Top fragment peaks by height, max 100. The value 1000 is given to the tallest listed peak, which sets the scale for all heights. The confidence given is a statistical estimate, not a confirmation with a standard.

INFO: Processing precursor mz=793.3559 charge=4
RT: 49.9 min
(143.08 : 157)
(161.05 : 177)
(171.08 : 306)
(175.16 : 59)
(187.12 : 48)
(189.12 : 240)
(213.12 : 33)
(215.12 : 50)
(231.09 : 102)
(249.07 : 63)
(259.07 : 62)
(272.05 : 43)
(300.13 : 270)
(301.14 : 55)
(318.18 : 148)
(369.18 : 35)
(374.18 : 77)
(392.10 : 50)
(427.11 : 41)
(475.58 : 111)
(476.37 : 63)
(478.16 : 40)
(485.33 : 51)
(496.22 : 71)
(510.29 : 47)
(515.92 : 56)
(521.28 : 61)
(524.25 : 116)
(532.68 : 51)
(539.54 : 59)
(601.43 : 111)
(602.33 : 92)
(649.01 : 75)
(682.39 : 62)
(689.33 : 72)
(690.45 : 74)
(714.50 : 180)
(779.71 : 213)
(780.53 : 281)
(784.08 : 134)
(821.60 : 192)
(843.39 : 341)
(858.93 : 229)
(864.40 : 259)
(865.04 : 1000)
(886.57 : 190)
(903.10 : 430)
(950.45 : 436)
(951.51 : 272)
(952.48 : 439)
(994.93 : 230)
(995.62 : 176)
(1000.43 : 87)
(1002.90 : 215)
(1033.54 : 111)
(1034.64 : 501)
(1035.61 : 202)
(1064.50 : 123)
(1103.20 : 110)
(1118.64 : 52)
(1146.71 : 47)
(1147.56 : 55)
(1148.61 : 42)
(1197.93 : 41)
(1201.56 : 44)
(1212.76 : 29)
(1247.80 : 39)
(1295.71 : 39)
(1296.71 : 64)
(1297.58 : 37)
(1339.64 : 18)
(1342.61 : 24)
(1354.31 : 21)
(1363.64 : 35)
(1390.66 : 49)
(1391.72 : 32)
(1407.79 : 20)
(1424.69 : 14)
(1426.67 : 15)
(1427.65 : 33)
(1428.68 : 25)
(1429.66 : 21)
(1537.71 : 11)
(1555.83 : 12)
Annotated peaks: 175.16 [y1 +R] | 521.28 [y5] | 950.45 [y9] | 1064.50 [y10 +N] | 1201.56 [y11 +H] | 1427.65 [y13 +PE] | 714.50 [y13++] | 779.71 [y14++ +M] | 1034.64 [y19++] | 1103.20 [y20++ +H] | 1146.71 [y21++ +S] | 1247.80 [y23++ +TT] | 994.93 [y27+++] | 189.12 [b2 +ST] | 318.18 [b3 +E] | 171.08 [b2-H2O] | 300.13 [b3-H2O] | 161.05 [a2] | 903.10 [y25+++ or b25+++] | 951.51 [y9 M+1] | 1428.68 [y13 M+1]
Likeliest peptide: STEFDPTTSHPVVVDMPEHNPGQM(+15.99)GGTMR
Conf.: very strong
Theoretical neutral mass: 3169.3903 Da; Share of listed intensity explained: 38%; Cleavages seen: 13 of 28; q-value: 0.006; Protein match: CTP synthase 1 (CTPS1, P17812); Residues: 421-449; Species: Homo sapiens; Measured neutral mass: 3169.394 Da; Specificity: one end was not made by the enzyme; Order not fixed by the main ion series: S1-T2, F4-P6, P11-D15, P17-E18, P21-M24, G25-M28

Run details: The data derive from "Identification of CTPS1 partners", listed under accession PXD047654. Source species: Homo sapiens. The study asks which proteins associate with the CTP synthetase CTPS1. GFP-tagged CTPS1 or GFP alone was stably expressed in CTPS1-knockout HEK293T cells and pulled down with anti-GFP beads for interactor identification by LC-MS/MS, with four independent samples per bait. Conditions of this sample: strain: HEK293T; material: cells; extract: GFP-Trap immunoprecipitate, on-bead tryptic digest. Enzyme: trypsin. Instrument and fragmentation method: Orbitrap Fusion, HCD. Fragment m/z values are accurate only to about 0.5.